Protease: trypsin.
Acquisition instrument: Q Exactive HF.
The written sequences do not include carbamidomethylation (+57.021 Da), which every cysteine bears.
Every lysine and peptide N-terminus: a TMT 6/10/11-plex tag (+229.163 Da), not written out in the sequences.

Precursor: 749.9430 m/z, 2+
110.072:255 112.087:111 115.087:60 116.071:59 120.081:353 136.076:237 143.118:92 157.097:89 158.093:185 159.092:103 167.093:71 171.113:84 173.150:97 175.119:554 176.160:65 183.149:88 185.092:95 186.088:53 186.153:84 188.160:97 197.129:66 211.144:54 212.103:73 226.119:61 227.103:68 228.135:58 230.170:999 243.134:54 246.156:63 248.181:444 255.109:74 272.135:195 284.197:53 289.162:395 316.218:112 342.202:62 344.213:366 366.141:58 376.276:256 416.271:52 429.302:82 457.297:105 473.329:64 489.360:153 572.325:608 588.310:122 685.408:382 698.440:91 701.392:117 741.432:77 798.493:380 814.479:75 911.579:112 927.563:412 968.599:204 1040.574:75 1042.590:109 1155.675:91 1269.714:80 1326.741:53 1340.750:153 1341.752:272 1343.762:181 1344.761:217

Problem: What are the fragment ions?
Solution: y1 +R at 175.119, y2 +N at 289.162, y5 +GLE at 588.310, y6 +L at 701.392, y7 +L at 814.479, y8 +L at 927.563, y9 +D at 1042.590, y10 +L at 1155.675, b1 +N at 344.213, b2 +L at 457.297, b3 +D at 572.325, b4 +L at 685.408, b5 +L at 798.493, b6 +L at 911.579, b7 +G at 968.599, y1-NH3 at 158.093, y2-NH3 at 272.135, a1 at 316.218, a2 at 429.302, precursor-NH3(2+) at 741.432, internal LG-CO at 143.118, internal LG at 171.113, internal LE at 243.134, internal LLG at 284.197, internal LDL at 342.202, imm. R-NH3 at 112.087, tag ion at 230.170

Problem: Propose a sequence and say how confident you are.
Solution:
- NLDLLLGLENR (99%)

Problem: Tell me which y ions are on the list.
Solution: y1, y2, y5, y6, y7, y8, y9 and y10.

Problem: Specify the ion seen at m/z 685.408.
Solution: mz=685.408; ion=b4; description=the first 4 residues (NLDL), charge 1+

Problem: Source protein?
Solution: Septum site-determining protein MinD (Synpcc7942_0896, Q31PU3), residues 45 to 55.

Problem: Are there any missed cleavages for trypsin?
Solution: None were missed.